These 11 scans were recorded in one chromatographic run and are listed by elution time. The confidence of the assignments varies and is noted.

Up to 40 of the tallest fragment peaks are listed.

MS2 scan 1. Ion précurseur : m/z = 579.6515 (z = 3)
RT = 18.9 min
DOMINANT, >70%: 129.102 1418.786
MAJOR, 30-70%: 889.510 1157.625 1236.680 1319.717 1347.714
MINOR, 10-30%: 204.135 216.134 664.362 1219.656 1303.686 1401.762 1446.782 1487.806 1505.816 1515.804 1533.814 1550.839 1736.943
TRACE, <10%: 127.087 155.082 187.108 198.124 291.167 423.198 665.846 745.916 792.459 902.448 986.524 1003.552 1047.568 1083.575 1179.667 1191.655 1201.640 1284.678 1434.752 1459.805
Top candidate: SNRYERLKATQVSKG (high, 90%)
PTMs: none; Formula: C73H125N25O24; Calculated monoisotopic mass: 1735.9329 Da; Intensity explained: 53%; Backbone bonds with an ion: 5 of 14
Fragment ions: y2 = 204.135, y3 = 291.167, b8 = 1047.568, b10 = 1219.656, b11 = 1347.714, b12 = 1446.782, b13 = 1533.814, y2-NH3 = 187.108, b7-NH3 = 902.448, b10-H2O = 1201.640, b11-NH3²⁺ = 665.846, b13-H2O = 1515.804, a10 = 1191.655, a11 = 1319.717, a12 = 1418.786, a13 = 1505.816, parent = 1736.943

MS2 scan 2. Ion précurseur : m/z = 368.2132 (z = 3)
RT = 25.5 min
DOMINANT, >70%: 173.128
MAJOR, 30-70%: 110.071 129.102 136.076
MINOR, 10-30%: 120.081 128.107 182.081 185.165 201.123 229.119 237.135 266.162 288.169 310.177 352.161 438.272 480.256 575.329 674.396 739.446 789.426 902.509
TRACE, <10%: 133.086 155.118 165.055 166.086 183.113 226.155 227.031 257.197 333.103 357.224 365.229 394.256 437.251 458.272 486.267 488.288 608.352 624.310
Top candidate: TVLDVHKKY (very high, 99%)
PTMs: none; Formula: C51H83N13O14; Calculated monoisotopic mass: 1101.6182 Da; Intensity explained: 70%; Backbone bonds with an ion: 7 of 8
Fragment ions: y1 = 182.081, y2 = 310.177, y3 = 438.272, y4 = 575.329, y4²⁺ = 288.169, y5 = 674.396, y6 = 789.426, y7 = 902.509, b2 = 201.123, b2-H2O = 183.113, a2 = 173.128, internal LD = 229.119, internal VH = 237.135, internal KK = 257.197, internal HK = 266.162, internal DVH = 352.161, internal VHK = 365.229, internal HKK = 394.256, internal DVHK = 480.256, Imm-H = 110.071, Imm-Y = 136.076

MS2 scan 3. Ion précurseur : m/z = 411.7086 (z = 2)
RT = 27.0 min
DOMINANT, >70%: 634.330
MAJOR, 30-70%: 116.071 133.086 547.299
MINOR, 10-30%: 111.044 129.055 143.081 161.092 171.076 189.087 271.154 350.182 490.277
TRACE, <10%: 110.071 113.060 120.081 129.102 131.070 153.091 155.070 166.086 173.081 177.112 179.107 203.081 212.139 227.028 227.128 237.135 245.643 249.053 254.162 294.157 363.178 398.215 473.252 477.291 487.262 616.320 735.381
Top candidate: STSGPRAF (very high, 99%)
PTMs: none; Formula: C35H55N11O12; Calculated monoisotopic mass: 821.4032 Da; Intensity explained: 47%; Backbone bonds with an ion: 5 of 7
Fragment ions: y1 = 166.086, y4 = 490.277, y4²⁺ = 245.643, y5 = 547.299, y6 = 634.330, y7 = 735.381, b2 = 189.087, y4-NH3 = 473.252, y6-H2O = 616.320, b2-H2O = 171.076, a2 = 161.092, internal PR = 254.162, internal SGPR = 398.215, Imm-F = 120.081

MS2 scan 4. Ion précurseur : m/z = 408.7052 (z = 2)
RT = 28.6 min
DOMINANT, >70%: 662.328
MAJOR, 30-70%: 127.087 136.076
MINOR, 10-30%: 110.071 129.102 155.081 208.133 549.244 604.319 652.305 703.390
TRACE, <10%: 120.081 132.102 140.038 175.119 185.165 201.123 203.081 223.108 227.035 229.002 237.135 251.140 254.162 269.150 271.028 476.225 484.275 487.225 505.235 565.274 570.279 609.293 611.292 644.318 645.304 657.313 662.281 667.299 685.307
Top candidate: GPPRCSSL (high, 90%)
PTMs: none; Formula: C33H57N11O11S; Calculated monoisotopic mass: 815.3960 Da; Intensity explained: 44%; Backbone bonds with an ion: 3 of 7
Fragment ions: y1 = 132.102, y5 = 565.274, y6 = 662.328, b2 = 155.081, b7 = 685.307, y2-H2O = 201.123, y6-H2O = 644.318, y6-NH3 = 645.304, b7-H2O = 667.299, a2 = 127.087, a7 = 657.313, internal PR = 254.162

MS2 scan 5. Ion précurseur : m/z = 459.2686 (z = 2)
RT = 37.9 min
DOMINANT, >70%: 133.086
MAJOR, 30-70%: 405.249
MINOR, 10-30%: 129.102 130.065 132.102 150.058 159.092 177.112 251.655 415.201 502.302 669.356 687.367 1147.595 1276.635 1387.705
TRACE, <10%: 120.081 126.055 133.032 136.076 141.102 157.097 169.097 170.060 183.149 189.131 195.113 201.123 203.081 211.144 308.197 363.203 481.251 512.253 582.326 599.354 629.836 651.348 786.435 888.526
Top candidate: KPLSSSSVL (high, 90%)
PTMs: none; Formula: C40H72N10O14; Calculated monoisotopic mass: 916.5229 Da; Intensity explained: 16%; Backbone bonds with an ion: 2 of 8
Fragment ions: y1 = 132.102, b7 = 687.367, b8 = 786.435, b6-H2O = 582.326, b7-H2O = 669.356
Probably co-isolated: IPPPPPPAM (2+), giving y1 = 150.058, b2 = 211.144, b3 = 308.197, b4 = 405.249, y4 = 415.201, b5 = 502.302, y5 = 512.253, b6 = 599.354

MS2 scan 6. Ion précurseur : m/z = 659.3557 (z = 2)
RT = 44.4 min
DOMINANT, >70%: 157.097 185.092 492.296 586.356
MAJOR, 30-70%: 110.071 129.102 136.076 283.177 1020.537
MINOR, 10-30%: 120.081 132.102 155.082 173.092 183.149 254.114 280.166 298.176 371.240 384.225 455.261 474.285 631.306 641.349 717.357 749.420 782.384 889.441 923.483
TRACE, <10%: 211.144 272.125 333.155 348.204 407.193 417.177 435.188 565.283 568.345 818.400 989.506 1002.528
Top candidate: SPLPSSYPGKTAL (very high, 99%)
PTMs: none; Formula: C60H96N14O19; Calculated monoisotopic mass: 1316.6976 Da; Intensity explained: 62%; Backbone bonds with an ion: 6 of 12
Fragment ions: y1 = 132.102, y6 = 586.356, y7 = 749.420, y9 = 923.483, y10 = 1020.537, b2 = 185.092, b3 = 298.176, y6-H2O = 568.345, y10-H2O = 1002.528, b3-H2O = 280.166, a2 = 157.097, internal PG = 155.082, internal TA = 173.092, internal PL-CO = 183.149, internal PL = 211.144, internal PSS-H2O = 254.114, internal PSS = 272.125, internal PGK = 283.177, internal PGKT = 384.225, internal PSSY = 435.188, internal PGKTA = 455.261, Imm-Y = 136.076

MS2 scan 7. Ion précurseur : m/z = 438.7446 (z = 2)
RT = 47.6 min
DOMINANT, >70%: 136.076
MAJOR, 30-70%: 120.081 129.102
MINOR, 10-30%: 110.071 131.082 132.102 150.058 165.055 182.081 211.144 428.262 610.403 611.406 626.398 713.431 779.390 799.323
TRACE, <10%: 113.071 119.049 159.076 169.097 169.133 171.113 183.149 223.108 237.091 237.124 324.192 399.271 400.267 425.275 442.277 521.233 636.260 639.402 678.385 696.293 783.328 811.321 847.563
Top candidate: TPAEFAKL (low, 55%)
Fragment ions: y1 = 132.102, y6 = 678.385, a2 = 171.113, Imm-F = 120.081

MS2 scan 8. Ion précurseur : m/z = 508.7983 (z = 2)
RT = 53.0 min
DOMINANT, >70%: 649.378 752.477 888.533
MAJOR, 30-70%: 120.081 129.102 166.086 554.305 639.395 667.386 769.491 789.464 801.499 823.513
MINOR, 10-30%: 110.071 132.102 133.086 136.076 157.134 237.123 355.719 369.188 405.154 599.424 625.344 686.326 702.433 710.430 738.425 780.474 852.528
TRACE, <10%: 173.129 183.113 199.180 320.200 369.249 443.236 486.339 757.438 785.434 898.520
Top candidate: RPDGKLLAF (very high, 99%)
PTMs: none; Formula: C47H77N13O12; Calculated monoisotopic mass: 1015.5815 Da; Intensity explained: 40%; Backbone bonds with an ion: 5 of 8
Fragment ions: y1 = 166.086, y2 = 237.123, b3 = 369.188, b5 = 554.305, b6 = 667.386, b7 = 780.474, b6-H2O = 649.378, a6 = 639.395, a7 = 752.477, Imm-F = 120.081
Probably co-isolated: KSCVIVIRV (2+), giving y4 = 486.339, y5 = 599.424, y7 = 801.499, y8 = 888.533

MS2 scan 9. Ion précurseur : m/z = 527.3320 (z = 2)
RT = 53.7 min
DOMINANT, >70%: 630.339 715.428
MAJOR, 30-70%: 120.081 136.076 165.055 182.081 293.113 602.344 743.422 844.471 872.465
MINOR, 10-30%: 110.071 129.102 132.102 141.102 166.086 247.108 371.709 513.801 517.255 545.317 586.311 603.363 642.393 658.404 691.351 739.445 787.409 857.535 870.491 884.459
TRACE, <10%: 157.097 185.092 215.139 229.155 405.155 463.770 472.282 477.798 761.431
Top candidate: VPAKLWARI (high, 90%)
PTMs: none; Formula: C51H84N14O10; Calculated monoisotopic mass: 1052.6495 Da; Intensity explained: 7%; Backbone bonds with an ion: 5 of 8
Fragment ions: y1 = 132.102, y4 = 545.317, y5 = 658.404, y7 = 857.535, y8²⁺ = 477.798

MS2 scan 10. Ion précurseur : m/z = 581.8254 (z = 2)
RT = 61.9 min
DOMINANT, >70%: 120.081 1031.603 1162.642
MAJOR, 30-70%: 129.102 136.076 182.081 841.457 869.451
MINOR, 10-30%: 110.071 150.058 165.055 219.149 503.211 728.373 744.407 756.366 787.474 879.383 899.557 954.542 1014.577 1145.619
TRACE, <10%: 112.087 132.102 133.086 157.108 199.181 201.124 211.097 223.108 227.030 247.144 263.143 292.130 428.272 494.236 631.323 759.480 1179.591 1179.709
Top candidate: unassigned

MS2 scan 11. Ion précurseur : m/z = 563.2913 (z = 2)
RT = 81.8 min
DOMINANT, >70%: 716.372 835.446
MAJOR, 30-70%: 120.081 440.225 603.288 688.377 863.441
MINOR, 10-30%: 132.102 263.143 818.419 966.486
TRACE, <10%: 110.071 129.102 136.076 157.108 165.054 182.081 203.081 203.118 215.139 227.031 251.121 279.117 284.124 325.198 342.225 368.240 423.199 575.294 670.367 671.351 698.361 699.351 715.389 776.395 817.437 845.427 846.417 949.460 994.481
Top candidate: RPADYLFML (very high, 99%)
PTMs: none; Formula: C53H80N12O13S; Calculated monoisotopic mass: 1124.5689 Da; Intensity explained: 90%; Backbone bonds with an ion: 6 of 8
Fragment ions: y1 = 132.102, y2 = 263.143, b3 = 325.198, b4 = 440.225, b5 = 603.288, b6 = 716.372, b7 = 863.441, b8 = 994.481, b4-NH3 = 423.199, b6-H2O = 698.361, b6-NH3 = 699.351, b7-H2O = 845.427, b7-NH3 = 846.417, a5 = 575.294, a6 = 688.377, a7 = 835.446, a8 = 966.486, internal FM-CO = 251.121, internal FM = 279.117, internal PAD = 284.124, Imm-F = 120.081, Imm-Y = 136.076

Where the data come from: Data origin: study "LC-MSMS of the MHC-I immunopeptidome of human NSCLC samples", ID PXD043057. Taxonomy: Homo sapiens. Recorded for this sample: material: lung tumor tissue; clinical group: non-small cell lung carcinoma; extract: MHC class I immunoprecipitation (W6/32), eluted peptides. The analysis was done without digesting the sample with a protease. Mass spectrometer: orbitrap.